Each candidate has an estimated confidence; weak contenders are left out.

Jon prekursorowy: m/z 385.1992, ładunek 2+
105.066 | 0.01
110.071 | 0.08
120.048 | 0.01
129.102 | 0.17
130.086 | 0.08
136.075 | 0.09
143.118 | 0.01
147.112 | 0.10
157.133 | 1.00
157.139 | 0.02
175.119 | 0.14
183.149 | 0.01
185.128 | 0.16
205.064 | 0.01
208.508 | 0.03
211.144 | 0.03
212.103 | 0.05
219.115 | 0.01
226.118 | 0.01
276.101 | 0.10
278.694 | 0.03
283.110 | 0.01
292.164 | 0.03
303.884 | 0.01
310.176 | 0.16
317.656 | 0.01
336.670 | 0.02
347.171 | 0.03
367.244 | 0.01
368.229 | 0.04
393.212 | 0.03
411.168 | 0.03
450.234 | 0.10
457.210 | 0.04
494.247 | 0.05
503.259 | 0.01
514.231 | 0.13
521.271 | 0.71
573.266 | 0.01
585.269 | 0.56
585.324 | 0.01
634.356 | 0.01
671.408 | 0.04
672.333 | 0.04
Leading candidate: AIAGM[Oxidation]YK [medium]; alternatively ALAM[Oxidation]GYK [very low]
The fragments do not clearly separate these candidates.
Measured neutral mass: 768.384 Da
Marked peaks, taking the likeliest candidate: y1 at 147.112, y2 at 310.176, y3 at 457.210, y4 at 514.231, y5 at 585.269, b2 at 185.128, y1-H2O at 129.102, y1-NH3 at 130.086, y2-H2O at 292.164, y3-CH4SO at 393.212, y4-CH4SO at 450.234, y5-CH4SO at 521.271, y6-CH4SO at 634.356, a2 at 157.133, internal GM[Oxidation] at 205.064, internal AGM[Oxidation] at 276.101, Y immonium at 136.075

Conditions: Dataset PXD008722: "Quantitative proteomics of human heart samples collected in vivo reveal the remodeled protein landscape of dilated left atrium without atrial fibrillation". In terms of species, the sample is from Homo sapiens. Conditions of this sample: material: right atrium biopsy; clinical group: mitral valve regurgitation; fraction: 12. The digestion used trypsin. Fragmentation by HCD; spectra measured on Q Exactive.